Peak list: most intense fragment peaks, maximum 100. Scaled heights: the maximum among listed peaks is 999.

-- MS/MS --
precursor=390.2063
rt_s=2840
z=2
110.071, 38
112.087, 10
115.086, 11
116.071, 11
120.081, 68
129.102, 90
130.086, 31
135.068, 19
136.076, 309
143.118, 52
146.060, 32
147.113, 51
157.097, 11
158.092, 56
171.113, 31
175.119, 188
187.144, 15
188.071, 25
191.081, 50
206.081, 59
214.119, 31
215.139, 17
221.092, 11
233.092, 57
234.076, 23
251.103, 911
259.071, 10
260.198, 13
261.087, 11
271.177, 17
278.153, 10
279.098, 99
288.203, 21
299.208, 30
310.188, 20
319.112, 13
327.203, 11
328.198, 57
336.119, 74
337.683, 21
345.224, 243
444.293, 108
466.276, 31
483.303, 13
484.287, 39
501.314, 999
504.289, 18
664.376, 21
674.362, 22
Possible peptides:
* DYGVGIR: 99%
Modifications: none
Elemental formula: C34H54N10O11
Calculated mass: 778.3974 Da
Error: +0.9 ppm
Explained intensity: 83%
Precursor neutral mass: 778.398 Da
Labelled peaks: Imm-R-NH3 (112.087) | internal-GV-CO (129.102) | Imm-Y (136.076) | internal-GI-CO (143.118) | internal-GV (157.097) | y1-NH3 (158.092) | internal-GI (171.113) | y1 (175.119) | internal-GVG (214.119) | internal-YG (221.092) | a2 (251.103) | b2-H2O (261.087) | y2-NH3 (271.177) | b2 (279.098) | y2 (288.203) | internal-GVGI (327.203) | y3-NH3 (328.198) | b3 (336.119) | y3 (345.224) | y4 (444.293) | y5-NH3 (484.287) | y5 (501.314) | y6 (664.376)

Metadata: Peptides were produced with trypsin as the protease. Fragmentation by HCD; spectra measured on Orbitrap Exploris 480.